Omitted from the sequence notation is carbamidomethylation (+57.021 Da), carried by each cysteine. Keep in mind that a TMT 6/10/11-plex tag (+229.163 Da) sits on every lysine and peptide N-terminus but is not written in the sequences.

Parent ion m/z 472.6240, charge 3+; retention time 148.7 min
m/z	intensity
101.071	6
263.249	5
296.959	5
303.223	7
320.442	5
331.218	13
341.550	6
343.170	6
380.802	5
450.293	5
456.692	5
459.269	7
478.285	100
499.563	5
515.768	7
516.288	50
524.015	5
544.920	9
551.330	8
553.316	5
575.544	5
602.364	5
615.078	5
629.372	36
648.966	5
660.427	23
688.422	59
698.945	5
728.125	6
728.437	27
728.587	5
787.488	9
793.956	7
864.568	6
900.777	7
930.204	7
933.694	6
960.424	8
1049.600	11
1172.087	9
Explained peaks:
- y4, 459.269
- y5 +G, 516.288
- y6 +I, 629.372
- y7 +V, 728.437
- b1 +T, 331.218
- b2 +F, 478.285
- b4 +PI, 688.422
- b5 +V, 787.488
- y3-NH3, 343.170
- a1, 303.223
- a2, 450.293
- a4, 660.427
- imm(Q), 101.071
Proposed peptide: TFPIVIGVQGR (99%)
Mods: only the fixed ones | Formula: C63[13C]4H111N16[15N]O16 | Error: +0.2 ppm | Explained intensity: 68% | Bonds covered: 6 of 10 | Measured neutral mass: 1414.850 Da | Order taken from the database: P3-I4, V8-R11

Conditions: The material is from Mytilus galloprovincialis. Protease for the digest: trypsin. The instrument used was LTQ Orbitrap Elite.